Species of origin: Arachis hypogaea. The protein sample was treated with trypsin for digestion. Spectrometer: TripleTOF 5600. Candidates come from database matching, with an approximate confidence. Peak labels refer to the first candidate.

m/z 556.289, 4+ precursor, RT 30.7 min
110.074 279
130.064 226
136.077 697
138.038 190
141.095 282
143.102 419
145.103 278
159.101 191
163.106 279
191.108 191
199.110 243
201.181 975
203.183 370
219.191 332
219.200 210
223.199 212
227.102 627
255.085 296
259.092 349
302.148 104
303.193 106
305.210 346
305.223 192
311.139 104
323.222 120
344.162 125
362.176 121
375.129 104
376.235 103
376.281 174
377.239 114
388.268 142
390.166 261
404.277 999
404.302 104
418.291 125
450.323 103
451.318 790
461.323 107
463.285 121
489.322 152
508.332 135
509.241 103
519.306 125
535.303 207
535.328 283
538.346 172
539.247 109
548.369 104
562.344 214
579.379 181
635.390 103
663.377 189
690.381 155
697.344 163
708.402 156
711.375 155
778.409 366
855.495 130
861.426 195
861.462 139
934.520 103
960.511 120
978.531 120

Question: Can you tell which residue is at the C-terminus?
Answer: Residue: lysine (K).

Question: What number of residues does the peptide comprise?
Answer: Number of residues: 13.

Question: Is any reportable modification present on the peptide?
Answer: Yes, the peptide carries an iTRAQ 8-plex tag on the N-terminus and an iTRAQ 8-plex tag on K13.

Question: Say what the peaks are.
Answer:
451.318	y1+ +K[iTRAQ8plex]
579.379	y2+ +Q
708.402	y3+ +E
855.495	y4+ +F
404.277	b1+ +[iTRAQ8plex]-V
535.328	b2+ +M
663.377	b3+ +Q
778.409	b4+ +D
978.531	b6+ +TV
562.344	y2-NH3+
861.462	b5-H2O+
960.511	b6-H2O+
376.281	a1+
635.390	a3+
375.129	int(MQD)
390.166	int(PEY)
136.077	imm Y
305.210	intact tag

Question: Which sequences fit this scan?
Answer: [iTRAQ8plex]-VMQDTVPEYFEQK[iTRAQ8plex]
Assignment confidence: 0.99
Other candidates: none

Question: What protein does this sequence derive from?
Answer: MBD domain-containing protein (Ahy_A02g006042, A0A445E8N3), residues 154 to 166 (other genes whose proteins hold it: 2).

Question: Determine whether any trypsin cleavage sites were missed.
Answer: The peptide contains none.

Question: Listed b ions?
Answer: b1, b2, b3, b4 and b6.

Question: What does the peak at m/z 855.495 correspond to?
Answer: The ion at m/z 855.495 is y4+, corresponding to the last 4 residues (FEQK), charge 1+.